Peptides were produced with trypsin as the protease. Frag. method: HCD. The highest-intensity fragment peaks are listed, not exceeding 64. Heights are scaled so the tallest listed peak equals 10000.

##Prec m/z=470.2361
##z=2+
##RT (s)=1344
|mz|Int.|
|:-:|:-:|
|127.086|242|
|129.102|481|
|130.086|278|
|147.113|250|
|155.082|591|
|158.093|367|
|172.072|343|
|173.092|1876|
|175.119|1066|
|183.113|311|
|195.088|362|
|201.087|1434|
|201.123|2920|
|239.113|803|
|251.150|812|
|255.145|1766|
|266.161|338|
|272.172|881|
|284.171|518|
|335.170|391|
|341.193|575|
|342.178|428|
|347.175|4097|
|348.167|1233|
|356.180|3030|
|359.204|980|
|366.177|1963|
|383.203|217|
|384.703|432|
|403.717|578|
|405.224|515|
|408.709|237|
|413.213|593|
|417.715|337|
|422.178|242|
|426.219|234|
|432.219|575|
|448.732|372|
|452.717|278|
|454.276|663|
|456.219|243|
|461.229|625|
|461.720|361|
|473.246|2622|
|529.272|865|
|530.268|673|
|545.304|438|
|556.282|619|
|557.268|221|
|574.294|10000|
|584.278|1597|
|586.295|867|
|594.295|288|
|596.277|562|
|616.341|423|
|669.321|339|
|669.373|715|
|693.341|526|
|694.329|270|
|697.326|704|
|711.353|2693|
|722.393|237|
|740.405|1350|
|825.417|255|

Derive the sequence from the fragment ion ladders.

The precursor ion (m/z 470.2361, charge 2+) has a neutral mass of 938.458 Da.

The y-ion series, read from the C-terminus, with a start of 19.018 (water plus a proton):
y1 175.119: +156.101 = R
y2 272.172: +97.053 = P
y3 359.204: +87.032 = S
y4 473.246: +114.042 = N
y5 574.294: +101.048 = T
y6 711.353: +137.059 = H
Mass difference, last y ion to MH+: 228.11 = a gap that fits D + L/I, or E + V, or M + P (order open)

Reading, N- to C-terminus: [228.11 Da]HTNSPR (unresolved stretches are given as masses).

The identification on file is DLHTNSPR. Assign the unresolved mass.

DL accounts for the 228.11 gap (calc. 228.111).
The whole peptide comes to 938.457 Da, against 938.458 measured.

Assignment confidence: 99%
Fragment assignments:
- 158.093: y1-NH3
- 175.119: y1
- 201.123: a2
- 239.113: int. HT
- 251.150: int. LH
- 255.145: y2-NH3
- 272.172: y2
- 341.193: y3-H2O
- 342.178: y3-NH3
- 347.175: y6-H2O++
- 348.167: b3-H2O
- 356.180: y6++
- 359.204: y3
- 366.177: b3
- 403.717: y7-H2O++
- 456.219: y4-NH3
- 461.229: precursor-H2O++
- 461.720: precursor-NH3++
- 473.246: y4
- 556.282: y5-H2O
- 557.268: y5-NH3
- 574.294: y5
- 693.341: y6-H2O
- 694.329: y6-NH3
- 711.353: y6